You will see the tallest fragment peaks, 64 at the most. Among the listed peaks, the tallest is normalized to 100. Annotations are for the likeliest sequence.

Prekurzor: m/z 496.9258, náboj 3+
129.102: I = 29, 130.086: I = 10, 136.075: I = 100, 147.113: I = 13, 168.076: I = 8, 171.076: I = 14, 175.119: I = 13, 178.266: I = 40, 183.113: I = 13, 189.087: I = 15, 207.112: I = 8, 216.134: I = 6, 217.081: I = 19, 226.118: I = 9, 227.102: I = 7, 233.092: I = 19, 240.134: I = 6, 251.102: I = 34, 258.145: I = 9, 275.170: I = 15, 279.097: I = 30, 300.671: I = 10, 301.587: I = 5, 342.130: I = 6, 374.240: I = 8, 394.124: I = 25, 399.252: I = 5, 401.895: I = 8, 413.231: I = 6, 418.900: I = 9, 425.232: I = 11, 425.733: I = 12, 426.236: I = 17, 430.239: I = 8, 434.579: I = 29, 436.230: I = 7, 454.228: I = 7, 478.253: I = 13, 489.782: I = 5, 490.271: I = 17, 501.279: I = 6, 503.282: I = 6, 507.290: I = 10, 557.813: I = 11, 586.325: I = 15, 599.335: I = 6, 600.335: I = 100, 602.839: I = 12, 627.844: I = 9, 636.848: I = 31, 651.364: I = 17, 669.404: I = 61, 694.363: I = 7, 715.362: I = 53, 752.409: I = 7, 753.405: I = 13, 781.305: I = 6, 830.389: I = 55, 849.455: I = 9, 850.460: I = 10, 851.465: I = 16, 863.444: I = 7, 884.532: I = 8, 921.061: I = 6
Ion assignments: y(1) +R = 175.119, y(6) = 669.404, y(7)++ +K = 399.252, y(8) +S = 884.532, y(9)++ +E = 507.290, y(10)++ +T = 557.813, y(11)++ +G = 586.325, y(12)++ +T = 636.848, y(13)++ +D = 694.363, b(2) +TD = 217.081, y(12)-H2O++ = 627.844, a(2) = 189.087
Shortlist:
1. TDTGTESKPQGVIR, probability 0.99
PTMs: none
Molecular formula: C61H105N19O24
Theoretical neutral mass: 1487.7580 Da
Observed mass: 1487.756 Da
Stretches of unproven order: P9-I13
Looks chimeric with: YDDPEVQK (2+, m/z 497.23): y(1) = 147.113, y(2) = 275.170, b(2) = 279.097, y(3) = 374.240, b(3) = 394.124, y(4) = 503.282, y(5) = 600.335, y(6) = 715.362, y(7) = 830.389

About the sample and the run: The sample: organism: Papio (baboon). The peptides result from digestion with trypsin. Measured on Orbitrap Fusion Lumos (HCD).